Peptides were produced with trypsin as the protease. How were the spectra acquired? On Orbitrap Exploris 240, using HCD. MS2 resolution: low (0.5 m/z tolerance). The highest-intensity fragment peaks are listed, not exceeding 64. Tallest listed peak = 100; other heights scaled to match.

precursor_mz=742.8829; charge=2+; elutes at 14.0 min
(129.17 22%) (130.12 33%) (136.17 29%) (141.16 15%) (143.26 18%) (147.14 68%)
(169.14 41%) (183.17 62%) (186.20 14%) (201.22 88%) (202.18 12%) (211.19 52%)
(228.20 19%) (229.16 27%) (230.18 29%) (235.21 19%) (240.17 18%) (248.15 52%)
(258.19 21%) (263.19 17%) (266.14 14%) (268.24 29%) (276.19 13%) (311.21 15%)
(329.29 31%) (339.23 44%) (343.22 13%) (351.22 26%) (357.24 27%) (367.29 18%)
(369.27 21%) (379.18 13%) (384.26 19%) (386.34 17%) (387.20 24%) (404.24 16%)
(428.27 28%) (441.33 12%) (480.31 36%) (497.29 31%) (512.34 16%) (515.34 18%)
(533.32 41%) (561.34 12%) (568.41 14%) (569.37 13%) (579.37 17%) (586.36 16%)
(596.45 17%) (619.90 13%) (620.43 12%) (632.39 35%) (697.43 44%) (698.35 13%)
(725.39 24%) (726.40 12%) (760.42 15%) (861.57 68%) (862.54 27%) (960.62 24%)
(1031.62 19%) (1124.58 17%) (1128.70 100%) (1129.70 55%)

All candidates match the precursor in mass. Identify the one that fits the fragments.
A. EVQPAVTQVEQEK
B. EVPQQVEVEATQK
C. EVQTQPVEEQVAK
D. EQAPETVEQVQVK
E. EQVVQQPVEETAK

A
For the b and y ions, the match counts are 14 for A, 3 for B, 5 for C, 3 for D and 6 for E.

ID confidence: very strong
Marked peaks:
  129.17 y1-H2O
  130.12 y1-NH3
  147.14 y1
  201.22 a2
  211.19 b2-H2O
  229.16 b2
  258.19 y2-H2O
  276.19 y2
  329.29 a3
  339.23 b3-H2O
  357.24 b3
  387.20 y3-NH3
  404.24 y3
  497.29 a5
  515.34 y4-H2O
  533.32 y4
  596.45 a6
  632.39 y5
  725.39 b7
  726.40 b7 13C
  760.42 y6
  861.57 y7
  862.54 y7 13C
  960.62 y8
  1031.62 y9
  1128.70 y10
  1129.70 y10 13C